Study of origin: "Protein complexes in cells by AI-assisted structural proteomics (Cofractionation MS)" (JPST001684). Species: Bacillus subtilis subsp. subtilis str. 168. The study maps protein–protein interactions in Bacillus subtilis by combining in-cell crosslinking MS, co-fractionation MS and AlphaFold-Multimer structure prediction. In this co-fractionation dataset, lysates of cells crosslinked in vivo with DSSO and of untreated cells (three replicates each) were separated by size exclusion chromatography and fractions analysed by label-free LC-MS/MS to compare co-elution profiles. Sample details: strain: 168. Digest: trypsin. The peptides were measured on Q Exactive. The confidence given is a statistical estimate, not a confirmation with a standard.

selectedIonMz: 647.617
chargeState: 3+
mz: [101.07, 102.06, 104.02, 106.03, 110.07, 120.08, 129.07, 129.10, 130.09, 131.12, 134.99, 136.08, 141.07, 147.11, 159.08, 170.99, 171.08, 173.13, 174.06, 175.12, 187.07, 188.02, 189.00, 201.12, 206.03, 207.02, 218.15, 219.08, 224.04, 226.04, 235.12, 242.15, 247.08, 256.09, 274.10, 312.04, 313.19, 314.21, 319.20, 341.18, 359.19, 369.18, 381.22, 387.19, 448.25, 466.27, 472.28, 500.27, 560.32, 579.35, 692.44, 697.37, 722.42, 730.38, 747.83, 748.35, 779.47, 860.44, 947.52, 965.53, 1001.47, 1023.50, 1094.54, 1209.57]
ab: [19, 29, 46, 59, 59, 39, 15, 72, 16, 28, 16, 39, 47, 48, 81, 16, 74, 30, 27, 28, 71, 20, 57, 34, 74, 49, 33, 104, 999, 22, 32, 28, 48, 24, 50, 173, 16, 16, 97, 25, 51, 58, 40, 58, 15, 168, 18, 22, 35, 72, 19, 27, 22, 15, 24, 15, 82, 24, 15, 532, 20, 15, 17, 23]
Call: DMEAGVEN[Deamidated]AYYHSIANR (confidence 0.90)
Identified fragments: 102.06: imm. E | 110.07: imm. H | 136.08: imm. Y | 175.12: y1 | 219.08: a2 | 247.08: b2 | 560.32: y5 | 697.37: y6 | 860.44: y7 | 1023.50: y8 | 1094.54: y9 | 1209.57: y10